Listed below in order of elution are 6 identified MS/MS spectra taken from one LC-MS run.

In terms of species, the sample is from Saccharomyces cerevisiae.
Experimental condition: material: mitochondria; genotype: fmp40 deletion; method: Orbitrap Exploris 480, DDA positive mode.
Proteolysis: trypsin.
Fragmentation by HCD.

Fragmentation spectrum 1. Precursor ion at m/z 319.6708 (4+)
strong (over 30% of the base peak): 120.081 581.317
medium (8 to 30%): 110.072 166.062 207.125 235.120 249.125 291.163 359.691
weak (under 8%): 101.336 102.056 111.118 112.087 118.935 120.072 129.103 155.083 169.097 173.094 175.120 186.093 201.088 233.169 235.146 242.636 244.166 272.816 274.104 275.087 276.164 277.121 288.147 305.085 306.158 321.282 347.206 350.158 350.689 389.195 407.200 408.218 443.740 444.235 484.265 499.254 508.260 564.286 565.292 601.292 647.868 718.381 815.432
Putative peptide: IFEAPHPHATR
Probability correct: 99%
Elemental formula: C58H86N18O15 | Matched intensity: 85%
Ions assigned:
y1 +R 175.12
y2 +T 276.16
y3 +A 347.21
y4 +H 484.27
y4^2+ 242.64
y5 +P 581.32
y5^2+ 291.16
y6 +H 718.38
y6^2+ 359.69
y7 +P 815.43
y7^2+ 408.22
y8^2+ +A 443.74
y9^2+ +E 508.26
y5-NH3 564.29
y6-H2O^2+ 350.69
y9-H2O^2+ 499.25
a2 233.17
int. AT-H2O 155.08
int. AP 169.10
int. AT 173.09
int. EA 201.09
int. PH-CO 207.13
int. PH 235.12
int. FE-CO 249.13
int. FE 277.12
int. APH 306.16
immonium E 102.06
immonium H 110.07
immonium R-NH3 112.09
immonium F 120.08

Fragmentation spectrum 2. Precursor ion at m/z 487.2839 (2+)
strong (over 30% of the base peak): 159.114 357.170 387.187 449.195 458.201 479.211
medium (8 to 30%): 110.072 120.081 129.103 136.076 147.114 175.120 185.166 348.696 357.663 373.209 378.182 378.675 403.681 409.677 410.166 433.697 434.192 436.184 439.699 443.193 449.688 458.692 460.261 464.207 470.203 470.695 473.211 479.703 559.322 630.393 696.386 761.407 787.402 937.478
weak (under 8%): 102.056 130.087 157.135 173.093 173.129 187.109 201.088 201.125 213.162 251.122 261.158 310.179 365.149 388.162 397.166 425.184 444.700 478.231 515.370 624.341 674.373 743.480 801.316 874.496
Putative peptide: VLSLSTPEK
Probability correct: 90%
Elemental formula: C43H76N10O15 | Matched intensity: 12%
Ions assigned:
y1 +K 147.11
y3 +PE 373.21
y6 +LST 674.37
y7 +S 761.41
y8 +L 874.50
b2 +VL 213.16
y1-H2O 129.10
y1-NH3 130.09
a2 185.17
immonium E 102.06

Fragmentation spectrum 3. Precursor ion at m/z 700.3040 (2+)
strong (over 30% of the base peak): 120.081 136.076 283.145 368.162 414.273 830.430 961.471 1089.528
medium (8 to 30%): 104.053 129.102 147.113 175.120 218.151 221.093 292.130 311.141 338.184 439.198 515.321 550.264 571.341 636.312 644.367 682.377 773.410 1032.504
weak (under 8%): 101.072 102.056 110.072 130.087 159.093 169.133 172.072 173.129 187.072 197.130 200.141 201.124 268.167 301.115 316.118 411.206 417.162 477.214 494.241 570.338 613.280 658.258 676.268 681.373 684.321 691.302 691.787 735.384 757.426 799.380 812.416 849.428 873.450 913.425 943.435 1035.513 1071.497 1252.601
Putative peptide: GNEWNVGYTGM[Oxidation]R
Probability correct: 90%
Elemental formula: C59H86N18O20S | Matched intensity: 18%
Ions assigned:
y1 +R 175.12
y7 799.38
y8 +N 913.43
b2 +GN 172.07
b3 +E 301.12
y6-CH4SO 636.31
y7-CH4SO 735.38
y8-CH4SO 849.43
p-H2O^2+ 691.30
immonium E 102.06
immonium M 104.05
immonium Y 136.08
immonium W 159.09

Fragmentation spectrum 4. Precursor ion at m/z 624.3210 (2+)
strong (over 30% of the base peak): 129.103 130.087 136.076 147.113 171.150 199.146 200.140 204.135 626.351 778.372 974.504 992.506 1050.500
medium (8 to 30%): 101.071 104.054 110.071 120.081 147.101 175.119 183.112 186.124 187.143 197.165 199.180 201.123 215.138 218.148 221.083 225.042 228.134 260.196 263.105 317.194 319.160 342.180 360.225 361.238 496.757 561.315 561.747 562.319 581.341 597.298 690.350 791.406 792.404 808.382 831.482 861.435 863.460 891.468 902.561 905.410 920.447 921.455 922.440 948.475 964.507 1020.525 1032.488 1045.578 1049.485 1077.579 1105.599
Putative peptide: VVEETELMAAR
Probability correct: 90%
Elemental formula: C52H90N14O19S | Matched intensity: 15%
Ions assigned:
y1 +R 175.12
y3 +AA 317.19
y5 +LM 561.32
y6 +E 690.35
y7 +T 791.41
y8 +E 920.45
y9 +E 1049.49
b2 +VV 199.15
a2 171.15
immonium M 104.05

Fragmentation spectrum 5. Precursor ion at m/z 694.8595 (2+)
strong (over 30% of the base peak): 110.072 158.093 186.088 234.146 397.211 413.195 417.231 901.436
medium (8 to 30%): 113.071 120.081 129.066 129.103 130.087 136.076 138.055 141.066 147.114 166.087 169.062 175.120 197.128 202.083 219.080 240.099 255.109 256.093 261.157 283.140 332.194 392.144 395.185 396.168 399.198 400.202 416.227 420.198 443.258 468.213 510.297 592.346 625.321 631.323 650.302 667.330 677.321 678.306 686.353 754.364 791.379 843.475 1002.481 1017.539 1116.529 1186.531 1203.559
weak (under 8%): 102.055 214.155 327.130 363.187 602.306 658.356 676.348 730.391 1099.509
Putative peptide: QLQDLLSSENNK
Probability correct: 90%
Elemental formula: C57H97N17O23 | Matched intensity: 15%
Ions assigned:
y1 +K 147.11
y2 +N 261.16
y6 678.31
y7 +L 791.38
y1-H2O 129.10
y1-NH3 130.09
y9-NH3 1002.48
b4-NH3 468.21
a2 214.16
p-NH3^2+ 686.35
immonium E 102.06
Likely interfering peptide: NASNTFEDIYSK (2+, m/z 694.82): b2 186.09, y2 234.15, y3 397.21, y5 625.32, y6 754.36, y7 901.44, y10 1203.56

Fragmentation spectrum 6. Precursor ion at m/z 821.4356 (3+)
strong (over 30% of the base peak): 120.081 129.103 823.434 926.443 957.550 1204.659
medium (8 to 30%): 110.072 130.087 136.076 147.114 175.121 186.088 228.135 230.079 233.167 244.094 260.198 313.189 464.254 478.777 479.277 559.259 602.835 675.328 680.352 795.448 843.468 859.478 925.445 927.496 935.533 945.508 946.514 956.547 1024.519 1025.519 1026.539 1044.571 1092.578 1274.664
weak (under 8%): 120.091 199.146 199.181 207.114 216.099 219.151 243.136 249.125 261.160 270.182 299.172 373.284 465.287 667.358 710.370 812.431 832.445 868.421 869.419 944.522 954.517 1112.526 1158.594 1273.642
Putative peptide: FLKPDELTFVNDSPDGNTVIIK
Probability correct: 90%
Elemental formula: C112H176N26O36 | Matched intensity: 34%
Ions assigned:
y1 +K 147.11
y2 +I 260.20
y3 +I 373.28
y9 956.55
y9^2+ 478.78
b2 +FL 261.16
b7 843.47
b8 +T 944.52
b12^2+ 710.37
y1-H2O 129.10
y1-NH3 130.09
y20-H2O^2+ 1092.58
b8-NH3 927.50
a2 233.17
immonium F 120.08